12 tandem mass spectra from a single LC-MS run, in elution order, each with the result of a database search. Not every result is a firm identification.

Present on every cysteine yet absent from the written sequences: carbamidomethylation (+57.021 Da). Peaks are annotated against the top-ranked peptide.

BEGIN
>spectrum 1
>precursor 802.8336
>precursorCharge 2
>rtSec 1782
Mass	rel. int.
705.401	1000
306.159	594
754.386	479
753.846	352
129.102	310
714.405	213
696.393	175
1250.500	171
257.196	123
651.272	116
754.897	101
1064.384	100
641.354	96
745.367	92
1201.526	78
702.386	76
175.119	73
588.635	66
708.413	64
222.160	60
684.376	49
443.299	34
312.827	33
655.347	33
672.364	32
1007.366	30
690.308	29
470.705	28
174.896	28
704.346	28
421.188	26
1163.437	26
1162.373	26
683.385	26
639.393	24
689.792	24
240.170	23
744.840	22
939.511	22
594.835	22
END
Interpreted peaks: 175.12 is y1 +R, 306.16 is y2 +M, 421.19 is y3 +D, 651.27 is y5 +TE, 1162.37 is y10, 257.20 is b2 +KK, 443.30 is b4 +SV, 672.36 is b7 +GGD, 1007.37 is y9-H3PO4, 1064.38 is y10-H3PO4, 1250.50 is y12-H3PO4, 689.79 is y13-H3PO4^2, 240.17 is b2-NH3, 655.35 is b7-NH3, 1201.53 is b12-H3PO4, 753.85 is precursor-H3PO4^2
ID: KKSVGGDS(ph)DTEDMR, 98%
Mods: phosphorylation on S8 | Monoisotopic mass: 1603.6549 Da | Precursor mass error: -1.4 ppm | Intensity explained: 37% | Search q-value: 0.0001 | Protein match: Protein TASOR (TASOR, Q9UK61) | Species: Homo sapiens | Neutral mass: 1603.653 Da | Order not shown by the fragments: S3-V4, G5-D7, S8-D9, T10-E11

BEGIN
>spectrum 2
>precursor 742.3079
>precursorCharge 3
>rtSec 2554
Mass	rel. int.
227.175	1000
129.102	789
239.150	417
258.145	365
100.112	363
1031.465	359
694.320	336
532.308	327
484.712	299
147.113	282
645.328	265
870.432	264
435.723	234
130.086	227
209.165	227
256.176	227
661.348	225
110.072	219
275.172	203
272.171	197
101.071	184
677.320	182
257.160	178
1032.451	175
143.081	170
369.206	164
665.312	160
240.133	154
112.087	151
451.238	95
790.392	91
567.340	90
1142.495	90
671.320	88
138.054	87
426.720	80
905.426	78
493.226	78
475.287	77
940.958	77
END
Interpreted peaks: 147.11 is y1 +K, 275.17 is y2 +Q, 475.29 is y4 +SL, 532.31 is y5 +G, 661.35 is y6 +E, 790.39 is y7 +E, 905.43 is y8 +D, 256.18 is b2 +VR, 665.31 is b5 +KNS(ph), 484.71 is b8^2 +STD, 129.10 is y1-H2O, 130.09 is y1-NH3, 257.16 is y2-H2O, 258.15 is y2-NH3, 1031.47 is y10-H3PO4, 239.15 is b2-NH3, 567.34 is b5-H3PO4, 435.72 is b8-H3PO4^2, 101.07 is immonium Q, 112.09 is immonium R-NH3
ID: VRKNS(ph)STDQGS(ph)DEEGSLQK, 60% or VRKNSS(ph)TDQGS(ph)DEEGSLQK, 25% or VRKNSST(ph)DQGS(ph)DEEGSLQK, 10%
Same sequence; the site is what is uncertain.
Protein match: General transcription factor 3C polypeptide 1 (GTF3C1, Q12789) | Species: Homo sapiens | Neutral mass: 2223.902 Da

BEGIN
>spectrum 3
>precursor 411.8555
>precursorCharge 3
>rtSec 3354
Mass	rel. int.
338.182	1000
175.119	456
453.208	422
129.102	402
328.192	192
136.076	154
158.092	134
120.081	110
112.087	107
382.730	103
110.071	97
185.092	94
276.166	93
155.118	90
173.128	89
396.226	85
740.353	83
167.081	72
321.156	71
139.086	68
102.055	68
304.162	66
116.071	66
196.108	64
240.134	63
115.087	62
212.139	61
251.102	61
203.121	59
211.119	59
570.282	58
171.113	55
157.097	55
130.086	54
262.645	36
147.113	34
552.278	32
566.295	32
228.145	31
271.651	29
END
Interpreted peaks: 175.12 is y1 +R, 338.18 is y2 +Y, 453.21 is y3 +D, 566.30 is y4 +L, 740.35 is y6 +SS, 158.09 is y1-NH3, 321.16 is y2-NH3, 167.08 is b2-H3PO4, 396.23 is b4-H3PO4, 570.28 is b6-H3PO4, 112.09 is immonium R-NH3, 136.08 is immonium Y
ID: S(ph)PTKSSLDYR, 80% or SPT(ph)KSSLDYR, 15%
Same sequence; the site is what is uncertain.
Protein match: RNA-binding protein 14 (RBM14, Q96PK6) | Species: Homo sapiens | Neutral mass: 1232.545 Da

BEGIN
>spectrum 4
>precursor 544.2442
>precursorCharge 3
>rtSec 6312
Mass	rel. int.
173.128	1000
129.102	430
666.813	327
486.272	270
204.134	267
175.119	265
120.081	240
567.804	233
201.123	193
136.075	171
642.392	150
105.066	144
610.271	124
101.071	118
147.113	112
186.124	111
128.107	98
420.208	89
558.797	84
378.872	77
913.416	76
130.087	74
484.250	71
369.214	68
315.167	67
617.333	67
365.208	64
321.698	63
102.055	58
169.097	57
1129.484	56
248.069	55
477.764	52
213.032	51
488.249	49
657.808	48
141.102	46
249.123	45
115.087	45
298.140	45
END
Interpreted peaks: 147.11 is y1 +K, 204.13 is y2 +G, 420.21 is y4 +SE, 201.12 is b2 +TV, 129.10 is y1-H2O, 130.09 is y1-NH3, 186.12 is y2-H2O, 315.17 is y3-H2O, 610.27 is y11-H3PO4^2, 666.81 is y12-H3PO4^2, 173.13 is a2, 102.06 is immonium E
ID: TVLGS(ph)RELCDSEGK, 85% or TVLGSRELCDS(ph)EGK, 5%
Same sequence; the site is what is uncertain.
Mods: phosphorylation on S5 | Monoisotopic mass: 1629.7070 Da | Precursor mass error: +2.3 ppm | Intensity explained: 50% | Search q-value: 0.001 | Protein match: Ataxin-1-like (ATXN1L, P0C7T5) | Species: Homo sapiens | Neutral mass: 1629.711 Da | Order not shown by the fragments: T1-V2, L3-D10, S11-E12

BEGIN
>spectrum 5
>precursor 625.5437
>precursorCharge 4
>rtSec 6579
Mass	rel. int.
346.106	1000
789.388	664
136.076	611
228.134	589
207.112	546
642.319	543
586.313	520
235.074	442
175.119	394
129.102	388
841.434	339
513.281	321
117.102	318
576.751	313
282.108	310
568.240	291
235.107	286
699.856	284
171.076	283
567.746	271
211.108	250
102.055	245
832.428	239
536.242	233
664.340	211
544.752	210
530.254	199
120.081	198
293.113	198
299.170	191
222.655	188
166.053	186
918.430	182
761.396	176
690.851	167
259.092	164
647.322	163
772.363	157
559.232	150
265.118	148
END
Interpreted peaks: 175.12 is y1 +R, 222.66 is y3^2 +LR, 586.31 is y10^2, 228.13 is b2 +VQ, 299.17 is b3 +A, 664.34 is y12-H3PO4^2, 699.86 is y13-H3PO4^2, 841.43 is y16-H3PO4^2, 211.11 is b2-NH3, 102.06 is immonium E, 136.08 is immonium Y
ID: VQAYEEPSVASS(ph)PNGKESDLRR, 65% or VQAYEEPSVAS(ph)SPNGKESDLRR, 25%
Same sequence; the site is what is uncertain.
Protein match: Ribonucleases P/MRP protein subunit POP1 (POP1, Q99575) | Species: Homo sapiens | Neutral mass: 2498.146 Da

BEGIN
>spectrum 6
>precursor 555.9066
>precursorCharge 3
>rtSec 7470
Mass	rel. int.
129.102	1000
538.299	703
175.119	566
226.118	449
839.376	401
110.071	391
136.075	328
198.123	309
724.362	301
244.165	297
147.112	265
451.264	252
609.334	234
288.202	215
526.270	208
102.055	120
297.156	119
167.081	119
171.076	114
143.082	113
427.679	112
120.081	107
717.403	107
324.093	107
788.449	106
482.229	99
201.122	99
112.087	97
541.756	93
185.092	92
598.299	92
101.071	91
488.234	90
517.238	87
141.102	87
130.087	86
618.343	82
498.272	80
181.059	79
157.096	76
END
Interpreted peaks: 175.12 is y1 +R, 288.20 is y2 +L, 451.26 is y3 +Y, 538.30 is y4 +S, 609.33 is y5 +A, 724.36 is y6 +D, 839.38 is y7 +D, 541.76 is y9^2 +DK, 598.30 is y10^2 +L, 171.08 is b2-H3PO4, 112.09 is immonium R-NH3, 136.08 is immonium Y
ID: S(ph)TSDLDKDDASYLR, 45% or ST(ph)SDLDKDDASYLR, 40% or STS(ph)DLDKDDASYLR, 15%
Same sequence; the site is what is uncertain.
Protein match: Centrosomal protein of 192 kDa (CEP192, Q8TEP8) | Species: Homo sapiens | Neutral mass: 1664.698 Da

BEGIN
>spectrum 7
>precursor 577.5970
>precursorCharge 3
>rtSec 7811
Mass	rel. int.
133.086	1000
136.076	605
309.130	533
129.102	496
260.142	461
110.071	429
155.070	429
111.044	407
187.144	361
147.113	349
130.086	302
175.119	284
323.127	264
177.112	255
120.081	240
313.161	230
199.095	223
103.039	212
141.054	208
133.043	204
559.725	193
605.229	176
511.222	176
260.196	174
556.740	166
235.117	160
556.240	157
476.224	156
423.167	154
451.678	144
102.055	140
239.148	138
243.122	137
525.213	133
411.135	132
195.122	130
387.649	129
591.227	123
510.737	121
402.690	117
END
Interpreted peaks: 147.11 is y1 +K, 260.20 is y2 +L, 411.14 is b3 +SRS(ph), 323.13 is b5^2 +PH, 387.65 is b6^2 +E, 423.17 is b7^2 +A, 451.68 is b8^2 +G, 525.21 is b9^2 +F, 605.23 is b10^2 +C, 129.10 is y1-H2O, 130.09 is y1-NH3, 313.16 is b3-H3PO4, 402.69 is b8-H3PO4^2, 476.22 is b9-H3PO4^2, 556.24 is b10-H3PO4^2, 102.06 is immonium E, 110.07 is immonium H, 120.08 is immonium F, 133.04 is immonium C(cam), 136.08 is immonium Y, 556.74 is b10-H3PO4^2 iso1
ID: SRS(ph)PHEAGFCVYLK, 65% or S(ph)RSPHEAGFCVYLK, 35%
Same sequence; the site is what is uncertain.
Protein match: RNA-binding protein 12 (RBM12, Q9NTZ6) | Species: Homo sapiens | Neutral mass: 1729.769 Da

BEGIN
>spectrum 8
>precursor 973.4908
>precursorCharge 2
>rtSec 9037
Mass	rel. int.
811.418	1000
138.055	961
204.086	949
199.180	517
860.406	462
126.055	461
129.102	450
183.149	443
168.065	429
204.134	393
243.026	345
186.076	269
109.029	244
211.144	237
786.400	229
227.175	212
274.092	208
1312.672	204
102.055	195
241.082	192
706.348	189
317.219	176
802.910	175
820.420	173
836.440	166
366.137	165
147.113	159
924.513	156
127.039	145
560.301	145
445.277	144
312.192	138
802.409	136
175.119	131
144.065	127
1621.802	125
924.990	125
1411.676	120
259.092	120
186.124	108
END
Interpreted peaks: 147.11 is y1 +K, 204.13 is y2 +G, 317.22 is y3 +L, 445.28 is y4 +Q, 560.30 is y5 +D, 786.40 is y7 +PE, 860.41 is y16^2, 227.18 is b2 +LI, 129.10 is y1-H2O, 186.12 is y2-H2O, 706.35 is y14-H3PO4^2, 811.42 is y16-H3PO4^2, 199.18 is a2, 312.19 is internal-PIT, 102.06 is immonium E
ID: LIPITGGNARS(ph)PEDQLGK, 80% or LIPIT(ph)GGNARSPEDQLGK, 5%
Same sequence; the site is what is uncertain.
Protein match: Protein TASOR (TASOR, Q9UK61) | Species: Homo sapiens | Neutral mass: 1944.967 Da

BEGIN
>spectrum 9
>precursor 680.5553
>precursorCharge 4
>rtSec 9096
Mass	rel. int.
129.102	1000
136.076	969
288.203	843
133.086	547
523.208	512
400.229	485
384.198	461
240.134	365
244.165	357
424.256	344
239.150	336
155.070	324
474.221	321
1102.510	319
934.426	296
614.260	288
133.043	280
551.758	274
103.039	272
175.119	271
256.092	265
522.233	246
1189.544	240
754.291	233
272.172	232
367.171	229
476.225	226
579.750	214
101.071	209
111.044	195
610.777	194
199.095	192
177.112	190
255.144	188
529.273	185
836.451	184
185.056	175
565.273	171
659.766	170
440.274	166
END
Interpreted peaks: 440.27 is y3 +HRK, 1102.51 is y8, 551.76 is y8^2, 1189.54 is y9 +S, 523.21 is b9^2, 579.75 is b10^2 +L, 659.77 is b11^2 +C, 129.10 is y1-H2O, 384.20 is b4-H3PO4, 367.17 is b7-H3PO4^2, 474.22 is b9-H3PO4^2, 610.78 is b11-H3PO4^2, 133.04 is immonium C(cam)
ID: RSAS(ph)PHDVDLCLVSPCEFEHRK, 70% or RS(ph)ASPHDVDLCLVSPCEFEHRK, 20%
Same sequence; the site is what is uncertain.
Protein match: Microtubule-associated protein 1S (MAP1S, Q66K74) | Species: Homo sapiens | Neutral mass: 2718.192 Da

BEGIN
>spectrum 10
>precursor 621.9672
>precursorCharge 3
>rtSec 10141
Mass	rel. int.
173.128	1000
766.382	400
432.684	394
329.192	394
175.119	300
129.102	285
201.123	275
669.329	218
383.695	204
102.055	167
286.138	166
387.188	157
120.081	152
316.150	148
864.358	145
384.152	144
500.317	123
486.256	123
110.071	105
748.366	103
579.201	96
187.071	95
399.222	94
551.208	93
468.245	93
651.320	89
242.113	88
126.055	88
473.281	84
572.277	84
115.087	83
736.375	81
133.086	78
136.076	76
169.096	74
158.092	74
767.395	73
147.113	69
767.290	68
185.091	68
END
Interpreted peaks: 175.12 is y1 +R, 329.19 is y3 +PG, 864.36 is y8, 432.68 is y8^2, 201.12 is b2 +SI, 316.15 is b3 +D, 387.19 is b4 +A, 486.26 is b5 +V, 158.09 is y1-NH3, 572.28 is y6-H3PO4, 669.33 is y7-H3PO4, 766.38 is y8-H3PO4, 383.70 is y8-H3PO4^2, 468.25 is b5-H2O, 173.13 is a2, 169.10 is internal-AP, 185.09 is internal-PS, 187.07 is internal-DA, 286.14 is internal-DAV, 399.22 is internal-IDAV
ID: SIDAVIATASAPPSSS(ph)PGR, 70% or SIDAVIATASAPPS(ph)SSPGR, 15% or SIDAVIATASAPPSS(ph)SPGR, 15%
Same sequence; the site is what is uncertain.
Protein match: Histone-lysine N-methyltransferase ASH1L (ASH1L, Q9NR48) | Species: Homo sapiens | Neutral mass: 1862.880 Da

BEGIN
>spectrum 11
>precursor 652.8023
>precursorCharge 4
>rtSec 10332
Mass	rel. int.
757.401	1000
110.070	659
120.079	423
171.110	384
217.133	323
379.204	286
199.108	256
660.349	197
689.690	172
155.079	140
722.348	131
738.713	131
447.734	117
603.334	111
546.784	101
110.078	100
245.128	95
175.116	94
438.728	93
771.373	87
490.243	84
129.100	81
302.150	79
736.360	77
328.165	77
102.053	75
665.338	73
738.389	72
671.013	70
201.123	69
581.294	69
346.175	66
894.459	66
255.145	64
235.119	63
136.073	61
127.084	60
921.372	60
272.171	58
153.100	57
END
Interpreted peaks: 175.12 is y1 +R, 272.17 is y2 +P, 490.24 is y4 +MS, 660.35 is y6 +GL, 757.40 is y7 +P, 379.20 is y7^2, 894.46 is y8 +H, 447.73 is y8^2, 546.78 is y10^2 +PT, 199.11 is b2 +TP, 346.18 is b3 +F, 255.15 is y2-NH3, 438.73 is y8-H2O^2, 581.29 is y11-H3PO4^2, 665.34 is y13-H3PO4^2, 328.17 is b3-H2O, 171.11 is a2, 217.13 is internal-PF-CO, 235.12 is internal-HP, 245.13 is internal-PF, 302.15 is internal-PFG, 110.07 is immonium H, 120.08 is immonium F
ID: TPFGPLS(ph)SRSAPAS(ph)PTHPGLMSPR, 35% or TPFGPLSSRS(ph)APAS(ph)PTHPGLMSPR, 30% or TPFGPLSS(ph)RSAPAS(ph)PTHPGLMSPR, 30%
Same sequence; the site is what is uncertain.
Protein match: Forkhead box protein K1 (FOXK1, P85037) | Species: Homo sapiens | Neutral mass: 2607.180 Da

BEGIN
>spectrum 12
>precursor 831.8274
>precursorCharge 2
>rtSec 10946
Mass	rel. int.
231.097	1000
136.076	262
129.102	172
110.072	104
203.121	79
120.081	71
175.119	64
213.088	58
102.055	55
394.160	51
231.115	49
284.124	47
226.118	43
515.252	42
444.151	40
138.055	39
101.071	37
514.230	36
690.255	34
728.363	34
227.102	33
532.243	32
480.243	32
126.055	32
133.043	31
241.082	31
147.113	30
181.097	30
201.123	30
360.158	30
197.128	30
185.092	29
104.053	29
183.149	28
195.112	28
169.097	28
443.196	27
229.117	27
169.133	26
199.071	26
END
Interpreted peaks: 231.10 is y2 +PD, 394.16 is y3 +Y, 231.12 is b2 +MV, 360.16 is b3 +E, 532.24 is b5 +TA, 213.09 is y2-H2O, 443.20 is b4-H2O, 514.23 is b5-H2O, 728.36 is b7-H3PO4, 203.12 is a2, 201.12 is internal-VE-CO, 229.12 is internal-VE, 284.12 is internal-PDA, 444.15 is internal-PDAC, 102.06 is immonium E, 104.05 is immonium M, 133.04 is immonium C(cam), 136.08 is immonium Y
ID: MVETALT(ph)PDACYPD, 90%
Mods: phosphorylation on T7 | Monoisotopic mass: 1661.6354 Da | Precursor mass error: +2.9 ppm | Intensity explained: 66% | Protein match: Immunoglobulin J chain (JCHAIN, P01591) | Species: Homo sapiens | Neutral mass: 1661.640 Da | Order not shown by the fragments: M1-V2, T4-A5, L6-C11, P13-D14

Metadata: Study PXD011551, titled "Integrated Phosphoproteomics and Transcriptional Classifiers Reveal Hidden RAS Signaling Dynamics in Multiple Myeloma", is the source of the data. The sample comes from Homo sapiens. Sample conditions: health: multiple myeloma; strain: AMO-1; extract: phosphopeptide enrichment (Fe3+-IMAC). Digestion: trypsin. Fragmentation: HCD; instrument: Q Exactive Plus.